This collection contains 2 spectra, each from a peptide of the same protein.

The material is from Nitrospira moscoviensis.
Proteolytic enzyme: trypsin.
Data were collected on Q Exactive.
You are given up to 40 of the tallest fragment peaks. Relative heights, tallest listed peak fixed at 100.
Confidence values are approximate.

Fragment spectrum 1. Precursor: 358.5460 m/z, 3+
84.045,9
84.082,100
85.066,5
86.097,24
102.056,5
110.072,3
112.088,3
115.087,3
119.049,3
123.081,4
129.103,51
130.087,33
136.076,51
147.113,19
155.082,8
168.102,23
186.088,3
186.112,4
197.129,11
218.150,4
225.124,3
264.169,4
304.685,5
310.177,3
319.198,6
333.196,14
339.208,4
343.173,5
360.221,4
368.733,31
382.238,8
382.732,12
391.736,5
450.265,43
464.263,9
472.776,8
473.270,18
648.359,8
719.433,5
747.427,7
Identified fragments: Imm-K-NH3 = 84.082; Imm-Y = 136.076; y1-H2O = 129.103; y1-NH3 = 130.087; Imm-L/I = 86.097; y1 = 147.113; b6++ = 333.196; b7++ = 382.732; a2 = 197.129; a1 = 84.045; b8++ = 464.263; b6-NH3 = 648.359; b7-NH3 = 747.427; b5++ = 304.685; Imm-R-NH3 = 112.088; y2 = 310.177; b2 = 225.124
Suggested sequence: [-17.0265]-QLRARGVYK
Confidence in the match: 99%
Other contenders: -

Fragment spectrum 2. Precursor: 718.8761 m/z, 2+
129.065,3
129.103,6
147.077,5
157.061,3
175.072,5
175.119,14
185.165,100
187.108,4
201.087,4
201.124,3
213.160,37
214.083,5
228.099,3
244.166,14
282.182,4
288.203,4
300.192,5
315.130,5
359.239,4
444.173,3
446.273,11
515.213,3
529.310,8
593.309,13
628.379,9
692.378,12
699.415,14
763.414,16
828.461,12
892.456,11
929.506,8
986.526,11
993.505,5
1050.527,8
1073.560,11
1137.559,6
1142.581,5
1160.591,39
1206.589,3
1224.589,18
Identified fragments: a2 = 185.165; y12-CH4SO = 1160.591; b2 = 213.160; y12 = 1224.589; y7 = 763.414; y1 = 175.119; y7-CH4SO = 699.415; y5 = 593.309; y8-CH4SO = 828.461; y6 = 692.378; y11-CH4SO = 1073.560; y10-CH4SO = 986.526; y4 = 446.273; y8 = 892.456; y6-CH4SO = 628.379; y5-CH4SO = 529.310; y10 = 1050.527; y9-CH4SO = 929.506; y11 = 1137.559; y9 = 993.505; b3 = 300.192; internal SS = 175.072; internal SS-CO = 147.077; b3-H2O = 282.182; internal VS = 187.108; internal EA = 201.087; y3 = 359.239; y2 = 288.203; internal SS-H2O = 157.061; y12-H2O = 1206.589
Suggested sequence: LVSSGTEAVM[+15.9949]SAIR
Confidence in the match: 99%
Other contenders: -

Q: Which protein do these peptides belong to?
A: Glutamate-1-semialdehyde 2,1-aminomutase (hemL, A0A0K2GJ57).

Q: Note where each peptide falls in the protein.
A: LVSSGTEAVMSAIR (113-126), QLRARGVYK (316-324).

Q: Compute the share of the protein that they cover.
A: 5% (23 of 427 residues).